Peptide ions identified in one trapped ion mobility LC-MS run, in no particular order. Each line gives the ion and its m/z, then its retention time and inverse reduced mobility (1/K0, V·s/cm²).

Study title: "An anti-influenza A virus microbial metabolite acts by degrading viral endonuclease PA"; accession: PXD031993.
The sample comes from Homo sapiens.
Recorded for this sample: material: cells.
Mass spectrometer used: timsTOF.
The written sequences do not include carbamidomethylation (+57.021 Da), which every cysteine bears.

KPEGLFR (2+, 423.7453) RT 14.4 min; 1/K0 = 0.796
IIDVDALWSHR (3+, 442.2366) RT 58.3 min; 1/K0 = 0.792
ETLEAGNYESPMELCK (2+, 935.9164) RT 44.4 min; 1/K0 = 1.119
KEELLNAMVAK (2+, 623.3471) RT 31.7 min; 1/K0 = 0.944
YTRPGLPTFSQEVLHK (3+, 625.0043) RT 41.5 min; 1/K0 = 0.947
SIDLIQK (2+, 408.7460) RT 27.9 min; 1/K0 = 0.767
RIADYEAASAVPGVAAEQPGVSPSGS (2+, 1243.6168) RT 45.7 min; 1/K0 = 1.302
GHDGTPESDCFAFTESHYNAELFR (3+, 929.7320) RT 53.1 min; 1/K0 = 1.002
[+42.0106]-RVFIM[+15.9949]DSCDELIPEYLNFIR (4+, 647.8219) RT 73.5 min; 1/K0 = 0.934
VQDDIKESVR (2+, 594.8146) RT 9.7 min; 1/K0 = 0.957
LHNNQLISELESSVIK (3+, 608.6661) RT 64.3 min; 1/K0 = 0.847
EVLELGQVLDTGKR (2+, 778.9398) RT 51.4 min; 1/K0 = 1.123
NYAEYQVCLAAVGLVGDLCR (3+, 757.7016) RT 81.8 min; 1/K0 = 1.057
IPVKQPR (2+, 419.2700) RT 11.1 min; 1/K0 = 0.812
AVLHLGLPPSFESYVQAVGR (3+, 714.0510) RT 77.5 min; 1/K0 = 0.931
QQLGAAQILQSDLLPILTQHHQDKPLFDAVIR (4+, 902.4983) RT 82.4 min; 1/K0 = 1.063
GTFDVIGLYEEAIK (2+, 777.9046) RT 81.3 min; 1/K0 = 1.049
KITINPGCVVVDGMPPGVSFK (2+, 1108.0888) RT 65.1 min; 1/K0 = 1.266
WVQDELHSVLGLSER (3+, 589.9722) RT 61.0 min; 1/K0 = 0.834
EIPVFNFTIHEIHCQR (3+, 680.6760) RT 58.7 min; 1/K0 = 0.925
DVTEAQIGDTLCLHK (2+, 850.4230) RT 42.8 min; 1/K0 = 1.149
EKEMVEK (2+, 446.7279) RT 6.8 min; 1/K0 = 0.779
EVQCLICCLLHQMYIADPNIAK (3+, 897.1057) RT 87.7 min; 1/K0 = 0.997
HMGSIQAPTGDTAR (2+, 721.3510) RT 13.9 min; 1/K0 = 0.987
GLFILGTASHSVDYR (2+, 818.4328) RT 53.8 min; 1/K0 = 1.160
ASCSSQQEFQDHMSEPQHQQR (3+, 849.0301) RT 12.4 min; 1/K0 = 0.955
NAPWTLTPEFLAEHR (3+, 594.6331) RT 65.1 min; 1/K0 = 0.870
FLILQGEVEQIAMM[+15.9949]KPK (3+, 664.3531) RT 72.6 min; 1/K0 = 0.926
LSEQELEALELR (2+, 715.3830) RT 55.6 min; 1/K0 = 1.009
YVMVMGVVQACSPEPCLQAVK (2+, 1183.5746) RT 66.8 min; 1/K0 = 1.322
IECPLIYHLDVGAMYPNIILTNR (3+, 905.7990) RT 82.1 min; 1/K0 = 1.010
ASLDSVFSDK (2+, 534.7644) RT 39.5 min; 1/K0 = 0.869
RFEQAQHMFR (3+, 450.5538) RT 16.5 min; 1/K0 = 0.777
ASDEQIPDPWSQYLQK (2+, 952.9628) RT 65.5 min; 1/K0 = 1.132
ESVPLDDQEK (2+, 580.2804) RT 15.7 min; 1/K0 = 0.894
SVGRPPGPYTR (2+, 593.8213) RT 10.3 min; 1/K0 = 0.926
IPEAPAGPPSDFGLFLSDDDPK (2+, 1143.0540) RT 76.6 min; 1/K0 = 1.272
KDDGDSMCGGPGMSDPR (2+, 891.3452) RT 13.2 min; 1/K0 = 1.047
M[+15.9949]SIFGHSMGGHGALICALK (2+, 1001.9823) RT 45.9 min; 1/K0 = 1.199
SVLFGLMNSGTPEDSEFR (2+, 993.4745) RT 72.1 min; 1/K0 = 1.176
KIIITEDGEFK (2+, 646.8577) RT 30.0 min; 1/K0 = 0.975
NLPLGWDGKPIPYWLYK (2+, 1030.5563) RT 77.1 min; 1/K0 = 1.236
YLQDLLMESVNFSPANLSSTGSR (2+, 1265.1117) RT 82.9 min; 1/K0 = 1.335
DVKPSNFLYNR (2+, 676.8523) RT 34.9 min; 1/K0 = 0.980
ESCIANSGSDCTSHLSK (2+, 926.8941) RT 10.2 min; 1/K0 = 1.151
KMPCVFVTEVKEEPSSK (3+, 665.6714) RT 32.5 min; 1/K0 = 0.937
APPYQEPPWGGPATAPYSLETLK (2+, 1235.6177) RT 70.1 min; 1/K0 = 1.300
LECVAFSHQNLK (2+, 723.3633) RT 25.7 min; 1/K0 = 1.032
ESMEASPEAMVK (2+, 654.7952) RT 27.9 min; 1/K0 = 0.942
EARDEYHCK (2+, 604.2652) RT 4.2 min; 1/K0 = 0.885
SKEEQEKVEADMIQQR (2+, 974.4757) RT 16.2 min; 1/K0 = 1.133